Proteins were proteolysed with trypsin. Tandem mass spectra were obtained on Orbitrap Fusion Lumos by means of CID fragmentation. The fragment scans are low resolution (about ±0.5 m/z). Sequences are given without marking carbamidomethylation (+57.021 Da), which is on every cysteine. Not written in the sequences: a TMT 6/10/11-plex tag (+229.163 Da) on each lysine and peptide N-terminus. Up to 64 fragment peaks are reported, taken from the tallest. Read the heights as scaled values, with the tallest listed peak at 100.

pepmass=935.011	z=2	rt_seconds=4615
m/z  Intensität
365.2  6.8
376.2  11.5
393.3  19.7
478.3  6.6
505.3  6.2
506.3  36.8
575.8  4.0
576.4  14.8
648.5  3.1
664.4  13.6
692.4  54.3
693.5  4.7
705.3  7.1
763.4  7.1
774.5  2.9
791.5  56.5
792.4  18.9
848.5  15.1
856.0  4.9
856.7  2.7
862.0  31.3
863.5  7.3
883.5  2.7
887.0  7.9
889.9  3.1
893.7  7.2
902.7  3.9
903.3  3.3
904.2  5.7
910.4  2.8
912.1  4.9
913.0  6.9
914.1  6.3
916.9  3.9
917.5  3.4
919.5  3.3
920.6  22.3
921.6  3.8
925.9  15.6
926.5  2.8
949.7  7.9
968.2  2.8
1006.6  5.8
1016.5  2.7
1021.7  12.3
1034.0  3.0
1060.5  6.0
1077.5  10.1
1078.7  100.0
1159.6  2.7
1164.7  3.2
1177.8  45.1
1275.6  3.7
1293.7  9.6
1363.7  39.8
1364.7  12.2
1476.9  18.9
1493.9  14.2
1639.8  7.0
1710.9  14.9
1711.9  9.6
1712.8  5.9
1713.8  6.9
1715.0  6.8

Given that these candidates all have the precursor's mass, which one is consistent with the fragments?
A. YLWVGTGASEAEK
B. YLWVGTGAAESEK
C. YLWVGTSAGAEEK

Result: A, YLWVGTGASEAEK. Match counts for b and y ions: 22 for A, 20 for B and 18 for C.

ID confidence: very strong
Interpreted peaks: 365.2 [a1], 376.2 [y1], 393.3 [b1], 478.3 [a2], 505.3 [y2], 506.3 [b2], 576.4 [y3], 664.4 [a3], 692.4 [b3], 693.5 [b3 13C], 791.5 [b4], 792.4 [y5], 848.5 [b5], 863.5 [y6], 920.6 [y7], 925.9 [parent-H2O++], 949.7 [b6], 1006.6 [b7], 1021.7 [y8], 1077.5 [b8], 1078.7 [y9], 1159.6 [y10-H2O], 1164.7 [b9], 1177.8 [y10], 1275.6 [b10-H2O], 1293.7 [b10], 1363.7 [y11], 1476.9 [y12], 1493.9 [b12]